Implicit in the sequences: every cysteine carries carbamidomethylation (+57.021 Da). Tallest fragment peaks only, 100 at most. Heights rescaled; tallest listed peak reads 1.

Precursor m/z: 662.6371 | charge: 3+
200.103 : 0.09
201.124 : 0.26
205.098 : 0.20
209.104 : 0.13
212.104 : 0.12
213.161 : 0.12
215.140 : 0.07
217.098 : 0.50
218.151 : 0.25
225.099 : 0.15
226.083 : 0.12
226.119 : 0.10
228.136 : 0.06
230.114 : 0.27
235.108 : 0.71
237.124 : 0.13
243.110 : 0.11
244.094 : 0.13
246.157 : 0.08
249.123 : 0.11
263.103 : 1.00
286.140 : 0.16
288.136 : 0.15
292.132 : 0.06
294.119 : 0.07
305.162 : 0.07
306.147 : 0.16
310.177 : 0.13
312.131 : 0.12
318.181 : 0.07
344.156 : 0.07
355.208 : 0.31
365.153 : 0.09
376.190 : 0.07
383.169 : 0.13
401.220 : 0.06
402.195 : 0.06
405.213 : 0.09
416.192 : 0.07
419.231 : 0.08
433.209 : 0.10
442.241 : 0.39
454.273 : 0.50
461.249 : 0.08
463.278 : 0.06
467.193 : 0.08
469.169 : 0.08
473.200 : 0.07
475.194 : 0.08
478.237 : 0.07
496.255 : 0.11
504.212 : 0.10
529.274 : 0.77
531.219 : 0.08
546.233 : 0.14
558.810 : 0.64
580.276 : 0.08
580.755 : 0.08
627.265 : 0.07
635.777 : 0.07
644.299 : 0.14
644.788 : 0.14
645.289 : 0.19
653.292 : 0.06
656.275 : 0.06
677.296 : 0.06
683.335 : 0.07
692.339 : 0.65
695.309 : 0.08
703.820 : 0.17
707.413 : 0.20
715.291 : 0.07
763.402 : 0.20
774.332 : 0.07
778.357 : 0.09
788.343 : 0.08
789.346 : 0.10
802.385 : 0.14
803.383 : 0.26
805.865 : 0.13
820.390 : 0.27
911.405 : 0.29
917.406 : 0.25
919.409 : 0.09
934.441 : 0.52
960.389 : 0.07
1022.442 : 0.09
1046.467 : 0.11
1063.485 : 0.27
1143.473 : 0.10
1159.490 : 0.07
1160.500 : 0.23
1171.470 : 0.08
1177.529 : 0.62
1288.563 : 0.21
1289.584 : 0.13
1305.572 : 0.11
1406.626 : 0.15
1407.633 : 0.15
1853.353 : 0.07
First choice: FDIGFTQNENQYSSHAK (confident)
Precursor mass error: -1.0 ppm
Matched intensity: 68%
Cleavages seen: 14 of 16
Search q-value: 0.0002
Taxon: Galleria mellonella
Measured neutral mass: 1984.889 Da
Annotation:
* 201.124 = y2-NH3+
* 205.098 = internal GF
* 209.104 = internal HA
* 212.104 = internal TQ-H2O
* 218.151 = y2+
* 225.099 = internal SH
* 226.083 = internal NE-H2O
* 230.114 = internal TQ
* 235.108 = a2+
* 243.110 = internal QN
* 244.094 = internal NE
* 249.123 = internal FT
* 263.103 = b2+
* 286.140 = internal DIG
* 288.136 = internal GFT-H2O
* 292.132 = internal QY
* 294.119 = internal SSH-H2O
* 306.147 = internal GFT
* 312.131 = internal SSH
* 318.181 = internal IGF
* 344.156 = internal TQN
* 355.208 = y3+
* 376.190 = b3+
* 383.169 = internal SSHA
* 402.195 = y7-NH3++
* 405.213 = a4+
* 419.231 = internal IGFT
* 433.209 = b4+
* 442.241 = y4+
* 473.200 = internal TQNE
* 475.194 = internal YSSH
* 529.274 = y5+
* 580.276 = b5+
* 580.755 = y10-NH3++
* 644.299 = y11-H2O++
* 644.788 = y11-NH3++
* 645.289 = y11-NH3++ 13C
* 653.292 = y11++
* 692.339 = y6+
* 695.309 = y12-NH3++
* 703.820 = y12++
* 802.385 = y7-H2O+
* 805.865 = y14++
* 820.390 = y7+
* 911.405 = b16-H2O++
* 917.406 = y8-NH3+
* 934.441 = y8+
* 1046.467 = y9-NH3+
* 1063.485 = y9+
* 1160.500 = y10-NH3+
* 1177.529 = y10+
* 1288.563 = y11-NH3+
* 1305.572 = y11+
* 1406.626 = y12+
* 1407.633 = y12+ 13C

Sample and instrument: In terms of species, the sample is from Galleria mellonella. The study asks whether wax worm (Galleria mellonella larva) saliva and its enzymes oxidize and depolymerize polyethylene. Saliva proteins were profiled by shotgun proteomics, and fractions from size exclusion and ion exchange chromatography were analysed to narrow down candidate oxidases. Experimental condition: material: saliva; time: larva; medium: beeswax. The digest was prepared with trypsin. Spectra were acquired on Q Exactive HF.